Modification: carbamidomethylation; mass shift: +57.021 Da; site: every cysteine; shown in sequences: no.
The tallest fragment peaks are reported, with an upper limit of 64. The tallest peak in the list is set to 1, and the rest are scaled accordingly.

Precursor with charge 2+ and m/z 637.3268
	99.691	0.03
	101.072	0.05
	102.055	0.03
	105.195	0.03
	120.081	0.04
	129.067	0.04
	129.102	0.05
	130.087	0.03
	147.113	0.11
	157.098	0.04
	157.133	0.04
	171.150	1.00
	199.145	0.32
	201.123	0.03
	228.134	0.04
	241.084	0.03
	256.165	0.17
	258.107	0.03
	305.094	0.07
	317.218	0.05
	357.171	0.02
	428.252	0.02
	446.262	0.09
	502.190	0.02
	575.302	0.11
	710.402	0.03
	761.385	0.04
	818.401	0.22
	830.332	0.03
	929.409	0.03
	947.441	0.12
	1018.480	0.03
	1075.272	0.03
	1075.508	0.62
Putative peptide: VVGAEGWEEAVK
How sure: 99%
Modified residues: none; Theoretical neutral mass: 1272.6350 Da; Error: +3.2 ppm; Backbone bonds with an ion: 9 of 11; From protein: Large ribosomal subunit protein uL13m (SMACR_02126, A0A8S8ZV04); Protein positions: 162-173; Observed mass: 1272.639 Da; Order not shown by the fragments: A10-V11
Annotated peaks: 147.113 y(1), 317.218 y(3), 446.262 y(4), 575.302 y(5), 761.385 y(6), 818.401 y(7), 947.441 y(8), 1018.480 y(9), 1075.508 y(10), 199.145 b(2), 256.165 b(3), 129.102 y(1)-H2O, 130.087 y(1)-NH3, 428.252 y(4)-H2O, 171.150 a(2), 101.072 internal GA-CO, 129.067 internal GA, 157.098 internal VG, 228.134 internal VGA, 258.107 internal GAE, 502.190 internal EGWE, 102.055 Imm-E

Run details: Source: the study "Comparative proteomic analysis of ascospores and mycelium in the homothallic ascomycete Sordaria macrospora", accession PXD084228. The specimen is from Sordaria macrospora. Sample conditions: genotype: wild type; medium: SWG medium. For digestion, trypsin was used. Fragmentation was carried out by HCD, with Q Exactive HF as the instrument.